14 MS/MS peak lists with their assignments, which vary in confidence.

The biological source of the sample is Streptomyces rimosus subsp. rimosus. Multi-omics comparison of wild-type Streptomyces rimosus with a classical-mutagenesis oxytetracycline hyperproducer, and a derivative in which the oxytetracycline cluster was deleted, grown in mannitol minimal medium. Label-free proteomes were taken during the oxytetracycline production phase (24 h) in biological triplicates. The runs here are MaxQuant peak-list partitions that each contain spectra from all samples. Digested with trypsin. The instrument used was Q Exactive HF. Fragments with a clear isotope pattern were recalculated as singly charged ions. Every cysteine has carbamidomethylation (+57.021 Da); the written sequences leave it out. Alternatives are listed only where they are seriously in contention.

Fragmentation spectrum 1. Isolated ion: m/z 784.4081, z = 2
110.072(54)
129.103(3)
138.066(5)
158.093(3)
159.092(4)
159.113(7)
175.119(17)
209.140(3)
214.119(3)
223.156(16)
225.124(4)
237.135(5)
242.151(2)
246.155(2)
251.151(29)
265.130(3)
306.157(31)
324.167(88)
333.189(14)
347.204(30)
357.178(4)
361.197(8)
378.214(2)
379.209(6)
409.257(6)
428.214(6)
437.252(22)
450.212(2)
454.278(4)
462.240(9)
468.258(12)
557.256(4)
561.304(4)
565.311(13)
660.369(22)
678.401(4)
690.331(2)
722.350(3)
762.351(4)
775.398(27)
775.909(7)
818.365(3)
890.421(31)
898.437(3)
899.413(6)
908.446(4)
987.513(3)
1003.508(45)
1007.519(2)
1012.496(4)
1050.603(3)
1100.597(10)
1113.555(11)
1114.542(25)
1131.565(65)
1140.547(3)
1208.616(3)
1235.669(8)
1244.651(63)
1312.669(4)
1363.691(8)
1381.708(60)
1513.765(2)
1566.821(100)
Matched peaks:
175.119  y1 +R
246.155  y2 +A
347.204  y3 +T
561.304  y5 +VD
660.369  y6 +V
775.398  y7 +D
890.421  y8 +D
1003.508  y9 +L
1131.565  y10 +Q
1244.651  y11 +L
1381.708  y12 +H
324.167  b3 +SVH
437.252  b4 +L
565.311  b5 +Q
678.401  b6 +L
908.446  b8 +DD
1007.519  b9 +V
158.093  y1-NH3
1113.555  y10-H2O
1114.542  y10-NH3
1363.691  y12-H2O
306.157  b3-H2O
159.113  a2
409.257  a4
209.140  int. VH-CO
223.156  int. HL-CO
237.135  int. VH
242.151  int. LQ
251.151  int. HL
357.178  int. QLD
379.209  int. HLQ
110.072  Imm-H
Proposed peptide: SVHLQLDDVVDTAR, 99%
PTMs: none | Measured neutral mass: 1566.802 Da | Order not fixed by the main ion series: S1-V2, V10-D11

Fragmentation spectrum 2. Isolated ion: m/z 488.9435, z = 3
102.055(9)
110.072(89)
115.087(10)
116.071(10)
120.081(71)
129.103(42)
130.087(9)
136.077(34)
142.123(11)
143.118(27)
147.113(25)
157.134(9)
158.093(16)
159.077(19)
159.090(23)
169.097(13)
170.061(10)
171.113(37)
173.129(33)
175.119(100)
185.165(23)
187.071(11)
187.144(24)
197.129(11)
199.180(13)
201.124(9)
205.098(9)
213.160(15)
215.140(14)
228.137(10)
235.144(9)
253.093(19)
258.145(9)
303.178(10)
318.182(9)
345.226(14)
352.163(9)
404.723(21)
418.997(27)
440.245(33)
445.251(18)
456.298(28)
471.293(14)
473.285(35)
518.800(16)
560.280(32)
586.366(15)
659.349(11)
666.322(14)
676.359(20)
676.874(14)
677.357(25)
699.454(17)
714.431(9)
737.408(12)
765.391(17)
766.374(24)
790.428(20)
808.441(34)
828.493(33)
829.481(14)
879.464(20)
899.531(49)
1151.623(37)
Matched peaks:
175.119  y1 +R
345.226  y3 +GL
473.285  y4 +Q
586.366  y5 +I
699.454  y6 +L
828.493  y7 +E
899.531  y8 +A
518.800  y9++ +H
1151.623  y10 +D
215.140  b2 +IT
766.374  b7
879.464  b8 +L
158.093  y1-NH3
197.129  b2-H2O
187.144  a2
352.163  int. VDH
102.055  Imm-E
110.072  Imm-H
Proposed peptide: ITVDHAELIQGLR, 99%
PTMs: none | Measured neutral mass: 1463.809 Da | Order not fixed by the main ion series: I1-T2, G11-L12

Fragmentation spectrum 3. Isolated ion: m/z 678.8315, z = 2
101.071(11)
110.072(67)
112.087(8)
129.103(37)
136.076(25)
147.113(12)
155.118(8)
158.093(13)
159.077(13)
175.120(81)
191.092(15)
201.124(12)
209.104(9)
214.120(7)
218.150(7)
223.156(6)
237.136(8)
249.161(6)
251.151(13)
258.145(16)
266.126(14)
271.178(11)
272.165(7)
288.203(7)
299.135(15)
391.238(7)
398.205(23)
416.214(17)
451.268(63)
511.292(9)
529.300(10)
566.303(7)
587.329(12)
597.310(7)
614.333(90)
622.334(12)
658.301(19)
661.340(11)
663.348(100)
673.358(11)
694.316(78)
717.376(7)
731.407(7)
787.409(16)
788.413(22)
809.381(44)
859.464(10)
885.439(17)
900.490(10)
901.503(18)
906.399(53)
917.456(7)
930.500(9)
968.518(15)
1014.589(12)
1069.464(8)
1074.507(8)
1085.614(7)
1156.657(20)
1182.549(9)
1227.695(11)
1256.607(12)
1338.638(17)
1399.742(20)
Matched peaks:
175.120  y1 +R
288.203  y2 +L
451.268  y3 +Y
663.348  y5 +PD
159.077  b2 +AS
694.316  b6
906.399  b8 +PD
1069.464  b9 +Y
1182.549  b10 +L
158.093  y1-NH3
271.178  y2-NH3
917.456  y7-NH3
112.087  Imm-R-NH3
136.076  Imm-Y
Proposed peptide: ASTYRDPDYLR, 99%
PTMs: none | Measured neutral mass: 1355.648 Da | Order not fixed by the main ion series: A1-S2, T3-D6, P7-D8

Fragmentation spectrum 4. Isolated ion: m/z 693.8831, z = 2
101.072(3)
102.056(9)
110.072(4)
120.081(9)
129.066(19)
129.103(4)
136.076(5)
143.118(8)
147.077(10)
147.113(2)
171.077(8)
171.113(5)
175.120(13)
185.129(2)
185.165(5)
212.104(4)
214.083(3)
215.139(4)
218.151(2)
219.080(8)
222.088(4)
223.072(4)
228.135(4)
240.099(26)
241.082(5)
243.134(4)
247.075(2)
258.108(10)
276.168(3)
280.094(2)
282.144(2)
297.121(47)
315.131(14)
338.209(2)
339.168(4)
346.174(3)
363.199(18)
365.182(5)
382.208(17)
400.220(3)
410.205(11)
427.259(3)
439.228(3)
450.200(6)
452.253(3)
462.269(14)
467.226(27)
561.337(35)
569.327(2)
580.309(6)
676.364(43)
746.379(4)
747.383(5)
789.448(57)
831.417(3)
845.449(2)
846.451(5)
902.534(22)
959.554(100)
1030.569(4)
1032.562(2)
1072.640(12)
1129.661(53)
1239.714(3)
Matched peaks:
175.120  y1 +R
276.168  y2 +T
363.199  y3 +S
462.269  y4 +V
561.337  y5 +V
676.364  y6 +D
789.448  y7 +L
902.534  y8 +L
959.554  y9 +G
1072.640  y10 +L
1129.661  y11 +G
258.108  b2 +EQ
315.131  b3 +G
346.174  y3-NH3
1239.714  y12-H2O
240.099  b2-H2O
241.082  b2-NH3
297.121  b3-H2O
410.205  b4-H2O
467.226  b5-H2O
580.309  b6-H2O
102.056  a1
143.118  int. GL-CO
171.113  int. GL
228.135  int. GLG
427.259  int. LDVV
101.072  Imm-Q
Proposed peptide: EQGLGLLDVVSTR, 99%
PTMs: none | Measured neutral mass: 1385.752 Da | Order not fixed by the main ion series: E1-Q2

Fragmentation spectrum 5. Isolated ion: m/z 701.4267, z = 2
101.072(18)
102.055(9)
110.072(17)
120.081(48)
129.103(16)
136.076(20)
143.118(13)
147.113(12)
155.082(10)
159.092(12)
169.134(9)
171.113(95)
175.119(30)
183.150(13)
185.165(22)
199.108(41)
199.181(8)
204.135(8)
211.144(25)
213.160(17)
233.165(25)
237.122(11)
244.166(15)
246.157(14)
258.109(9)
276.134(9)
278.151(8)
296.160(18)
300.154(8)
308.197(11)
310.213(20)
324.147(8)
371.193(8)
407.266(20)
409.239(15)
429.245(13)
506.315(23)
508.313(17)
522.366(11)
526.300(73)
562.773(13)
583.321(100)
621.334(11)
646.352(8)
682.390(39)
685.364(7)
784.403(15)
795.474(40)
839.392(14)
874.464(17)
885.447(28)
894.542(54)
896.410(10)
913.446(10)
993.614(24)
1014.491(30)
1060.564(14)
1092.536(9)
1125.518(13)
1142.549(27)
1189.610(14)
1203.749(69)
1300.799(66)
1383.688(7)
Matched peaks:
147.113  y1 +K
204.135  y2 +G
429.245  y5 +PGA
526.300  y6 +P
583.321  y7 +G
682.390  y8 +V
795.474  y9 +L
894.542  y10 +V
993.614  y11 +V
1203.749  y13 +PL
1300.799  y14 +P
199.108  b2 +TP
296.160  b3 +P
508.313  b5 +LV
129.103  y1-H2O
278.151  b3-H2O
171.113  a2
155.082  int. GP
183.150  int. PL-CO
185.165  int. LV-CO
211.144  int. PL
213.160  int. LV
308.197  int. PPL
310.213  int. PLV
407.266  int. PPLV
522.366  int. PLVVL
Proposed peptide: TPPLVVLVGPPGAGK, 99%
PTMs: none | Measured neutral mass: 1400.839 Da | Order not fixed by the main ion series: P11-A13

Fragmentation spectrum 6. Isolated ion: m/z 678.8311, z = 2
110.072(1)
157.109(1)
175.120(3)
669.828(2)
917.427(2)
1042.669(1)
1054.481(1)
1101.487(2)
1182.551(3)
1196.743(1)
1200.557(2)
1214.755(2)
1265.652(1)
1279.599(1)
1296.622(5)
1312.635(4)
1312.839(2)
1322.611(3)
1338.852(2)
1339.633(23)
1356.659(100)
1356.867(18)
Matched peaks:
175.120  y1 +R
1101.487  y9
1200.557  y10 +V
917.427  b8
1054.481  b9 +H
1182.551  b10 +Q
157.109  y1-H2O
669.828  precursor-H2O++
1356.659  precursor
110.072  Imm-H
Proposed peptide: RVTGNCTQHQR, 90%
PTMs: only the fixed ones | Measured neutral mass: 1355.648 Da | Order not fixed by the main ion series: T3-Q8

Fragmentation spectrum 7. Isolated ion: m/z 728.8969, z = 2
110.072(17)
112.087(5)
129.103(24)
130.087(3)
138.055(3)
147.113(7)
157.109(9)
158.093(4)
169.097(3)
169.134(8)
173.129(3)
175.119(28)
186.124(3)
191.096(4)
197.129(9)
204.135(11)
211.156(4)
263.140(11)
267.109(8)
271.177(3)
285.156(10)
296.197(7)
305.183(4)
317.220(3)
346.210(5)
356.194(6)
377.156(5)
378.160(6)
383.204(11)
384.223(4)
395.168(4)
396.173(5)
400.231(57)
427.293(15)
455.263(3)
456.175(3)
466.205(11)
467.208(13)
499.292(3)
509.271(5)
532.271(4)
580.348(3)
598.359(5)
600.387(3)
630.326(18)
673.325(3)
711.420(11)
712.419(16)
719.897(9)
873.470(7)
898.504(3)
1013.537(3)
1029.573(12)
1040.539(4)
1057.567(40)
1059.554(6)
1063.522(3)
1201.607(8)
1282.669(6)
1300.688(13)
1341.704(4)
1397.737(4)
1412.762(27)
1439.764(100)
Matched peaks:
175.119  y1 +R
400.231  y4 +PAG
673.325  y7 +GSE
1059.554  y11
1201.607  y13 +AA
1300.688  y14 +V
1057.567  b11
1282.669  b14 +PAG
157.109  y1-H2O
158.093  y1-NH3
383.204  y4-NH3
384.223  b8-NH3++
1040.539  b11-NH3
1029.573  a11
719.897  precursor-H2O++
112.087  Imm-R-NH3
Proposed peptide: RVAAATLTGSEPAGR, 90%
PTMs: none | Measured neutral mass: 1455.779 Da | Order not fixed by the main ion series: A5-T8, G9-E11, P12-G14

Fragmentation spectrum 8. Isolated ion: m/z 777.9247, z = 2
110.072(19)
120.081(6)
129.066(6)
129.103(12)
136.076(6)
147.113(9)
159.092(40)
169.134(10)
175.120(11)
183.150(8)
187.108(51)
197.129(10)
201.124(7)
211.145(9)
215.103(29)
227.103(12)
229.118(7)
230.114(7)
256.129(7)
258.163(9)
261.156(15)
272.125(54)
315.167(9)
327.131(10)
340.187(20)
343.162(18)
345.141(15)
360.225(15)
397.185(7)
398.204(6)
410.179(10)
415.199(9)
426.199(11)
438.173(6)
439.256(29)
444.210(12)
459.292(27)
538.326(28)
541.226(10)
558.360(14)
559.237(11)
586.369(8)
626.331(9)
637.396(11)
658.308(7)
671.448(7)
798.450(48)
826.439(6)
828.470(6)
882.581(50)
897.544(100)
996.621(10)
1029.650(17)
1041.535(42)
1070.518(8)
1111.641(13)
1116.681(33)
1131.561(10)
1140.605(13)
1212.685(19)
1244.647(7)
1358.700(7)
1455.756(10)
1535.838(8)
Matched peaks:
147.113  y1 +K
261.156  y2 +N
360.225  y3 +V
459.292  y4 +V
558.360  y5 +V
671.448  y6 +I
897.544  y8 +PE
1111.641  y10 +DV
1212.685  y11 +T
215.103  b2 +DV
272.125  b3 +G
343.162  b4 +A
444.210  b5 +T
559.237  b6 +D
658.308  b7 +V
129.103  y1-H2O
426.199  b5-H2O
541.226  b6-H2O
187.108  a2
315.167  a4
129.066  int. GA
169.134  int. VP-CO
197.129  int. VP
227.103  int. PE
230.114  int. GAT
340.187  int. PEI
345.141  int. GATD
439.256  int. VPEI
538.326  int. PEIVV
637.396  int. PEIVVV
Proposed peptide: DVGATDVPEIVVVNK, 99%
PTMs: none | Measured neutral mass: 1553.835 Da | Order not fixed by the main ion series: D1-V2, P8-E9

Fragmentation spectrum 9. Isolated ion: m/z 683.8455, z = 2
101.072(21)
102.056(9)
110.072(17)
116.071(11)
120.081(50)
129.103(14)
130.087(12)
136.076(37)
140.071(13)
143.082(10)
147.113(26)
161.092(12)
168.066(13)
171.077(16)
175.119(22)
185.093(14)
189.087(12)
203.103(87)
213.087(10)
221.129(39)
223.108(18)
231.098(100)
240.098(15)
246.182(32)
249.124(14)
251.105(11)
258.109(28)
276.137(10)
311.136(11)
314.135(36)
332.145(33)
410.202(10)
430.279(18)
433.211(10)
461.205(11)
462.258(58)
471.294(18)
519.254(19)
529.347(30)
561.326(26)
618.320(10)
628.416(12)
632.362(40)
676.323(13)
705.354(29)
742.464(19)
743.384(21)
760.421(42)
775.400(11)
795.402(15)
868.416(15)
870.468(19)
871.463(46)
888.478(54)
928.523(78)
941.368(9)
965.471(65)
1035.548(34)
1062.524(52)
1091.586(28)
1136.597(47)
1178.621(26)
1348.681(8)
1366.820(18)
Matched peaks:
147.113  y1 +K
246.182  y2 +V
462.258  y4 +SE
561.326  y5 +V
632.362  y6 +A
760.421  y7 +Q
888.478  y8 +Q
1035.548  y9 +F
1136.597  y10 +T
231.098  b2 +TE
332.145  b3 +T
129.103  y1-H2O
130.087  y1-NH3
870.468  y8-H2O
213.087  b2-H2O
314.135  b3-H2O
461.205  b4-H2O
203.103  a2
221.129  int. TF-CO
249.124  int. TF
276.137  int. FQ
101.072  Imm-Q
102.056  Imm-E
120.081  Imm-F
Proposed peptide: TETFQQAVSEVK, 99%
PTMs: none | Measured neutral mass: 1365.676 Da | Order not fixed by the main ion series: T1-E2, S9-E10

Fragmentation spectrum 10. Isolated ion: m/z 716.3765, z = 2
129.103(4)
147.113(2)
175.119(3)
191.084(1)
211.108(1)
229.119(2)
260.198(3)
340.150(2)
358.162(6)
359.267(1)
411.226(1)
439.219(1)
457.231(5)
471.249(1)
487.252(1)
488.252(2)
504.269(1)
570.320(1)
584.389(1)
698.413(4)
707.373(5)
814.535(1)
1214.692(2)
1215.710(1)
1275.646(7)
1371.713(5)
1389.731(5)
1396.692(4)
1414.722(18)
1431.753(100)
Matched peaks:
175.119  y1 +R
707.373  precursor-H2O++
1431.753  precursor
Proposed peptide: GREQSRPELGFR, 60%
Measured neutral mass: 1430.738 Da

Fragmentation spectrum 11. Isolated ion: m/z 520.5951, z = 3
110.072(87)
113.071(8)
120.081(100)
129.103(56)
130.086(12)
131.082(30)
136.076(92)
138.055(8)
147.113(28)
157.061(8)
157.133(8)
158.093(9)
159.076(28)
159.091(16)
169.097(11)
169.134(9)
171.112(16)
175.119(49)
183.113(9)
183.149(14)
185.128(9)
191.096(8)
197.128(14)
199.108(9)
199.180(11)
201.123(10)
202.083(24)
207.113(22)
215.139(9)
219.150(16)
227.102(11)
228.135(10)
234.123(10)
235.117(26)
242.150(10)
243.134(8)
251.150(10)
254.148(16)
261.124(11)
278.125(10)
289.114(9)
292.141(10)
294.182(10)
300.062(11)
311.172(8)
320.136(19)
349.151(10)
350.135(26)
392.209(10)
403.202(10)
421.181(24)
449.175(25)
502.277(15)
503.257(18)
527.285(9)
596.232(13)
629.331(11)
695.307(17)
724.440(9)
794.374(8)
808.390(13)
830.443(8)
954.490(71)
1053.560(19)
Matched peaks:
147.113  y1 +K
724.440  y6
954.490  y8 +DD
1053.560  y9 +V
527.285  y9++
159.076  b2 +AS
129.103  y1-H2O
130.086  y1-NH3
131.082  a2
289.114  int. SSN
349.151  int. SNF
110.072  Imm-H
120.081  Imm-F
Proposed peptide: ASSNFVDDVEHVLK, 90%
PTMs: none | Measured neutral mass: 1558.763 Da | Order not fixed by the main ion series: A1-S2, S3-F5, V9-L13

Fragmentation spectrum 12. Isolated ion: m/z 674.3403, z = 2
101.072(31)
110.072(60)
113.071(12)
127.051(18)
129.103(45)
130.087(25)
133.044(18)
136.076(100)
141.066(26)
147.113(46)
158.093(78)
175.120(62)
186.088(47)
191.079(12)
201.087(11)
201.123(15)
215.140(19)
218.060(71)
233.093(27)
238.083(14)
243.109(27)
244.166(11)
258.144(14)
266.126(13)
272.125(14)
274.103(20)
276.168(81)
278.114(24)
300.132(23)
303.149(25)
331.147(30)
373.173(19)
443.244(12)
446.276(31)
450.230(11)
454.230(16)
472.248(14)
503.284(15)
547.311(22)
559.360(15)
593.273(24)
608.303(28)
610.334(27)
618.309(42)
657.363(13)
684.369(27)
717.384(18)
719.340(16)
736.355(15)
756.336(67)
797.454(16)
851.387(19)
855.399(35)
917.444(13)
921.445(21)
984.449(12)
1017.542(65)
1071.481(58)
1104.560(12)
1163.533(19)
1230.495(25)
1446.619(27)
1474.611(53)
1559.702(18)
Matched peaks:
147.113  y1 +K
547.311  y5
684.369  y6 +H
797.454  y7 +L
1017.542  y9 +GY
218.060  b2 +CG
331.147  b3 +I
129.103  y1-H2O
130.087  y1-NH3
258.144  y2-H2O
472.248  y8-NH3++
133.044  a1
303.149  a3
110.072  Imm-H
136.076  Imm-Y
Proposed peptide: CGIGYLHTGIEK, 99%
PTMs: only the fixed ones | Measured neutral mass: 1346.666 Da | Order not fixed by the main ion series: C1-G2, G4-Y5, T8-E11

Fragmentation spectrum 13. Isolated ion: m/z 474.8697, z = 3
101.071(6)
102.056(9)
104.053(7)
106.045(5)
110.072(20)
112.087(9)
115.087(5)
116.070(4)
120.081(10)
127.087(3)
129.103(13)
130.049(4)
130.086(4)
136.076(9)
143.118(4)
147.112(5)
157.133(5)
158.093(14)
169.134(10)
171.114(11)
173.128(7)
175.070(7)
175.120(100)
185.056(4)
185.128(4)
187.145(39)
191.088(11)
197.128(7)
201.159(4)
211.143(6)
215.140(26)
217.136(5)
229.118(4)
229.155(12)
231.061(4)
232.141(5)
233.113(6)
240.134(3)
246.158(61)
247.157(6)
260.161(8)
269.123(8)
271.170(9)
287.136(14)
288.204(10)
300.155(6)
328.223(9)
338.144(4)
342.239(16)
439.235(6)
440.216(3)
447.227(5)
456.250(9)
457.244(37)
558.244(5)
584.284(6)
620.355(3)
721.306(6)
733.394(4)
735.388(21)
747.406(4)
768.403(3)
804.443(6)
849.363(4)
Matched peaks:
175.120  y1 +R
558.244  y4 +MHD
721.306  y5 +Y
849.363  y6 +Q
158.093  y1-NH3
185.056  b2-H2O
175.070  a2
101.071  Imm-Q
102.056  Imm-E
104.053  Imm-M
110.072  Imm-H
112.087  Imm-R-NH3
136.076  Imm-Y
Proposed peptide: DSEEIQYMHDR, 90%
PTMs: none | Measured neutral mass: 1421.587 Da | Order not fixed by the main ion series: D1-I5, M8-D10

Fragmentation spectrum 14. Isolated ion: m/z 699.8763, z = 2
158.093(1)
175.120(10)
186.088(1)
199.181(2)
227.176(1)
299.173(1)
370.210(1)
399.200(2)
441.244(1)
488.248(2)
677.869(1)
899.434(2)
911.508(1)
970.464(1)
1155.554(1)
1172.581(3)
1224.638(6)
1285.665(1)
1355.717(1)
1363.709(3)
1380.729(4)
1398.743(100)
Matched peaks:
175.120  y1 +R
488.248  y4 +PTD
1172.581  y12
1285.665  y13 +L
227.176  b2 +LL
911.508  b10
1224.638  b13 +PTD
158.093  y1-NH3
899.434  y9-NH3
1155.554  y12-NH3
199.181  a2
1398.743  precursor
299.173  int. LGQ
370.210  int. LGQA
Proposed peptide: LLGQAGTGGRPTDR, 90%
PTMs: none | Measured neutral mass: 1397.738 Da | Order not fixed by the main ion series: G3-R10, P11-D13